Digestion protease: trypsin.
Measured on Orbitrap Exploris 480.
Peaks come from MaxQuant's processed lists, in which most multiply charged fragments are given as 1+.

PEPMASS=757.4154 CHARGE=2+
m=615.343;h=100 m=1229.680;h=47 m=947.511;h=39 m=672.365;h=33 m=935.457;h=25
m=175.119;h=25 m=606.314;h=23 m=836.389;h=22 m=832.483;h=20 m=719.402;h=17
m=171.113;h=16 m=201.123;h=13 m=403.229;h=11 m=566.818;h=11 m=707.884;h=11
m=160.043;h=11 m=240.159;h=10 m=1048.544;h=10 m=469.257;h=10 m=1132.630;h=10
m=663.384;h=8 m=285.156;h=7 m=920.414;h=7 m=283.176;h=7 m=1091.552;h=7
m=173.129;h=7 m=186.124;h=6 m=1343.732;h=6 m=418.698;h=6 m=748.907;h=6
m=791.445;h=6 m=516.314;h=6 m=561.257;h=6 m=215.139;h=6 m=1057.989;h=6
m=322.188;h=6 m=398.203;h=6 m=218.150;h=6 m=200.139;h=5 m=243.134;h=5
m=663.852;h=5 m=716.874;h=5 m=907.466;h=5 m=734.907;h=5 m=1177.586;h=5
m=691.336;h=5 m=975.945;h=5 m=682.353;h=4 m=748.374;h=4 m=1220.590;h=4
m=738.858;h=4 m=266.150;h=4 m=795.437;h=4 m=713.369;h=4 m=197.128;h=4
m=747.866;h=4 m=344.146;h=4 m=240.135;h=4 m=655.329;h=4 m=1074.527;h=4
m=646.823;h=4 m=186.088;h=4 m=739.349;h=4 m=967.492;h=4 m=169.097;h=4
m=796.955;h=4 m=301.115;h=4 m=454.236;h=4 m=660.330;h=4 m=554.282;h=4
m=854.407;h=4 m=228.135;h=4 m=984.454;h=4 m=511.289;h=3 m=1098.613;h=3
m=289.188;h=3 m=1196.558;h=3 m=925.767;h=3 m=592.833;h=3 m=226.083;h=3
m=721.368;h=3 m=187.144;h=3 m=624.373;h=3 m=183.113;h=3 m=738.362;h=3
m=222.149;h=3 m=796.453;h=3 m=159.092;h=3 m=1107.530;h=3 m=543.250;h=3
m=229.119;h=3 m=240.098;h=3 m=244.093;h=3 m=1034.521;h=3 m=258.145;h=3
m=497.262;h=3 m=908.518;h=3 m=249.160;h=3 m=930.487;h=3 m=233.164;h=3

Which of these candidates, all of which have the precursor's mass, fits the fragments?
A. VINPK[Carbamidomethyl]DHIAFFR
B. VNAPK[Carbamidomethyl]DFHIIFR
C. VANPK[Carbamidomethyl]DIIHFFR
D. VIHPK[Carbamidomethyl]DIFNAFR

C; VANPK[Carbamidomethyl]DIIHFFR.

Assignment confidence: 90%
Peaks accounted for:
615.34	y9 2+
1229.68	y9
947.51	y7
672.37	y10 2+
175.12	y1
606.31	y4
832.48	y6
719.40	y5
171.11	b2
201.12	int DI-CO
566.82	y8 2+
707.88	y11 2+
469.26	y3
1132.63	y8
285.16	b3
283.18	int PK[Carbamidomethyl]
1343.73	y10
748.91	precursor-NH3 2+
322.19	y2
398.20	int PK[Carbamidomethyl]D
663.85	y10-NH3 2+
682.35	b6
795.44	b7
186.09	int AN
511.29	int PK[Carbamidomethyl]DI
624.37	int PK[Carbamidomethyl]DII
229.12	int DI
908.52	b8
930.49	y7-NH3